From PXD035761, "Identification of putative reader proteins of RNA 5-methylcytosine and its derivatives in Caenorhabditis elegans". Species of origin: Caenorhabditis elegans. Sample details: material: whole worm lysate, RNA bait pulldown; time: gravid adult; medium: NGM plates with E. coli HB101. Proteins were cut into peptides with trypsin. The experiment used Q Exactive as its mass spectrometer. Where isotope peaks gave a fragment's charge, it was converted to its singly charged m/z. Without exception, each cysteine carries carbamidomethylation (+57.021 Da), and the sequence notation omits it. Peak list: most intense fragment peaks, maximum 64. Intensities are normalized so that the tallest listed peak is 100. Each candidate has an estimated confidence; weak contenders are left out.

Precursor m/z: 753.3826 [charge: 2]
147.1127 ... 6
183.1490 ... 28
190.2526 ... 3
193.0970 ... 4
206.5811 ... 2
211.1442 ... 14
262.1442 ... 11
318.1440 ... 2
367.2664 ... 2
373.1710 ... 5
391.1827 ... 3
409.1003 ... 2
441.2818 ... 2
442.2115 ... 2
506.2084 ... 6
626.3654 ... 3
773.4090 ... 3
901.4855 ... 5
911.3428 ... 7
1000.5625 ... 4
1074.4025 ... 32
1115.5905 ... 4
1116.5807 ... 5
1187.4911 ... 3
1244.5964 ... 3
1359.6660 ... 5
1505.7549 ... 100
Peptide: VRELQFQVDEDK, probability 0.99
Modified residues: none | Theoretical neutral mass: 1504.7522 Da | Precursor mass error: -1.0 ppm | Matched intensity: 20% | Precursor neutral mass: 1504.751 Da | Residues whose order the peaks leave open: V1-Q5, F6-Q7
Annotation: y1 at 147.1127, y2 at 262.1442, y3 at 391.1827, y4 at 506.2084, b5 at 626.3654, b7 at 901.4855, b8 at 1000.5625, b9 at 1115.5905, b11 at 1359.6660, y3-H2O at 373.1710